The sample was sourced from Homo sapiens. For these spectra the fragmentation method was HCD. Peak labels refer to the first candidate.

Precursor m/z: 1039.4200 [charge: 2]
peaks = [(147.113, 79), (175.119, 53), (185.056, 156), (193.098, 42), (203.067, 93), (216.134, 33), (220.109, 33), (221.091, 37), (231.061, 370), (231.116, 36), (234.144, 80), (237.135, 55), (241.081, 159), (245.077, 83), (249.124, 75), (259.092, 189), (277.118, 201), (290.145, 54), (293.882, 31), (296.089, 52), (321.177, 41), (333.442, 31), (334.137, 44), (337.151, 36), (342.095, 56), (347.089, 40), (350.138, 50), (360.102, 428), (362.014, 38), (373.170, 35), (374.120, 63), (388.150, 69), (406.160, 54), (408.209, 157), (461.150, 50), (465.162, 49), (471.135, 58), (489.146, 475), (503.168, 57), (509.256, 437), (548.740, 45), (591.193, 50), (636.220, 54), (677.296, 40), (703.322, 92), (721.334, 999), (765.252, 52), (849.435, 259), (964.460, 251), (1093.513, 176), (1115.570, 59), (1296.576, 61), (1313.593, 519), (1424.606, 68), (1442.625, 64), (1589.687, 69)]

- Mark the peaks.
  721.334 -> y7; 1313.593 -> y12; 489.146 -> b4; 509.256 -> y5; 360.102 -> b3; 231.061 -> b2; 849.435 -> y8; 964.460 -> y9; 277.118 -> internal-EF; 259.092 -> internal-EE; 1093.513 -> y10; 241.081 -> internal-EE-18; 408.209 -> y4; 203.067 -> a2; 703.322 -> y7-18; 245.077 -> internal-DE; 234.144 -> y2; 147.113 -> y1; 249.124 -> internal-EF-28; 388.150 -> internal-EEF-18; 1589.687 -> y14; 1424.606 -> y13-18; 1442.625 -> y13; 374.120 -> internal-DEE; 1296.576 -> y12-17; 471.135 -> b4-18; 342.095 -> b3-18; 636.220 -> b5; 406.160 -> internal-EEF; 765.252 -> b6; 461.150 -> a4; 350.138 -> internal-EGY; 465.162 -> internal-GYED; 334.137 -> internal-FEG; 193.098 -> internal-GY-28; 321.177 -> y3; 221.091 -> internal-GY; 373.170 -> internal-EDK; 216.134 -> y2-18

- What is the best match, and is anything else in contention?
  DDEEFEGYEDKPDTSSSK
P(correct): 99%